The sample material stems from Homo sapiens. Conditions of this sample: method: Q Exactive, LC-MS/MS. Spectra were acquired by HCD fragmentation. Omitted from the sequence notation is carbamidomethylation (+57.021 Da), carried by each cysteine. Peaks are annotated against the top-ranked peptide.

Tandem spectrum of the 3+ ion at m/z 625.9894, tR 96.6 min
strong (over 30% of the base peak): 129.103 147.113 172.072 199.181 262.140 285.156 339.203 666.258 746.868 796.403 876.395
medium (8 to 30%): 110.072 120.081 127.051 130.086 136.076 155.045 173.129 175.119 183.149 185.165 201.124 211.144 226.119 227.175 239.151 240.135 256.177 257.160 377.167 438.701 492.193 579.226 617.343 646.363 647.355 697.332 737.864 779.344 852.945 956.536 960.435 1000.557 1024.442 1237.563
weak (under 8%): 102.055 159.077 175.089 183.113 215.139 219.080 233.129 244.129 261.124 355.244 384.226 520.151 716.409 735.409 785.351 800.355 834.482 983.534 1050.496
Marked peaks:
147.113	y1+ +K
262.140	y2+ +D
377.167	y3+ +D
492.193	y4+ +D
579.226	y5+ +S
666.258	y6+ +S
779.344	y7+ +I
876.395	y8+ +P
438.701	y8++
1237.563	y11+ +PYT
697.332	y12++ +R
746.868	y13++ +V
796.403	y14++ +V
852.945	y15++ +L
172.072	b2+ +GN
285.156	b3+ +L
384.226	b4+ +V
1000.557	b9+
129.103	y1-H2O+
130.086	y1-NH3+
244.129	y2-H2O+
737.864	y13-H2O++
155.045	b2-NH3+
983.534	b9-NH3+
257.160	a3+
173.129	int(IS-CO)
183.113	int(IS-H2O)
183.149	int(PI-CO)
201.124	int(IS)
211.144	int(PI)
233.129	int(PY-CO)
256.177	int(VR)
261.124	int(PY)
355.244	int(VVR)
136.076	imm Y
Likeliest peptide: GNLVVRPYTPISSDDDK - 99%
Modified residues: none
Precursor mass error: +4.8 ppm
Protein match: NADH-cytochrome b5 reductase 3 (CYB5R3, P00387)
Species: Homo sapiens
Precursor neutral mass: 1874.946 Da
Order not fixed by the main ion series: G1-N2, P7-T9